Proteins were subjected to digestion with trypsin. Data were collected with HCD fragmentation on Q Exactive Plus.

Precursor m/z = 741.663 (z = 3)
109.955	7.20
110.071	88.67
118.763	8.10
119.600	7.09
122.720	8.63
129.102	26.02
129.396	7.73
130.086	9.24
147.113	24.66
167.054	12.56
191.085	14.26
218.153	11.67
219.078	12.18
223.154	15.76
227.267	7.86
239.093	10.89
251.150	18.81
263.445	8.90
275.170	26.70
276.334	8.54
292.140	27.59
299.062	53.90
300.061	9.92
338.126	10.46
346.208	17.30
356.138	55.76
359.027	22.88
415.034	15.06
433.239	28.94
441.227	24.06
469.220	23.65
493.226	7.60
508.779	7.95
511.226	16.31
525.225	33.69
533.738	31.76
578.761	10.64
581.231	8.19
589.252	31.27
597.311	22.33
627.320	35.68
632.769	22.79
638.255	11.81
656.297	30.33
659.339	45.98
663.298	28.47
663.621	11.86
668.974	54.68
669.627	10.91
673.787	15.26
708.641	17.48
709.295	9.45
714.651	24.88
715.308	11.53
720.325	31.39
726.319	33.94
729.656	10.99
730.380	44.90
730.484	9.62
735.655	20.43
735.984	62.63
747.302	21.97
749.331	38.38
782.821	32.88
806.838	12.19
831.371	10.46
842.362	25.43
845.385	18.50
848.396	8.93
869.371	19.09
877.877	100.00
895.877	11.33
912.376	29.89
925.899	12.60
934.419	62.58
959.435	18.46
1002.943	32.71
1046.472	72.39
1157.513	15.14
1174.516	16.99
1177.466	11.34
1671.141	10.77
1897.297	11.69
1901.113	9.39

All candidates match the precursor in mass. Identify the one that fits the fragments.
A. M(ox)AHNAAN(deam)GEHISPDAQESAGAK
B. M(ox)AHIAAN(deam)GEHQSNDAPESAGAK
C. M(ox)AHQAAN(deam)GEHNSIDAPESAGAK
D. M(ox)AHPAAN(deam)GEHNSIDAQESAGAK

B

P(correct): 98%
Fragment ions: {"y1": 147.11, "y2": 218.15, "y3": 275.17, "y4": 346.21, "y5": 433.24, "y7": 659.34, "y8": 730.38, "y9": 845.39, "y10": 959.44, "y11": 1046.47, "y12": 1174.52, "y13++": 656.30, "y15++": 749.33, "y16++": 806.84, "y17++": 842.36, "y18++": 877.88, "y19++": 934.42, "y20++": 1002.94, "b2": 219.08, "b3": 356.14, "b4": 469.22, "b7": 726.32, "b9": 912.38, "b10++": 525.23, "b11++": 589.25, "b12++": 632.77, "b14++": 747.30, "b15++": 782.82, "b17++": 895.88, "y1-H2O": 129.10, "y1-NH3": 130.09, "y12-NH3": 1157.51, "y12-H2O++": 578.76, "y18-NH3++": 869.37, "y19-NH3++": 925.90, "b3-CH4SO": 292.14, "b3-H2O": 338.13, "b7-NH3": 709.30, "a2": 191.09, "a4": 441.23, "parent-CH4SO+++": 720.33, "parent-H2O+++": 735.66, "parent-NH3+++": 735.98, "internal HI-CO": 223.15, "internal HI": 251.15, "H immonium": 110.07}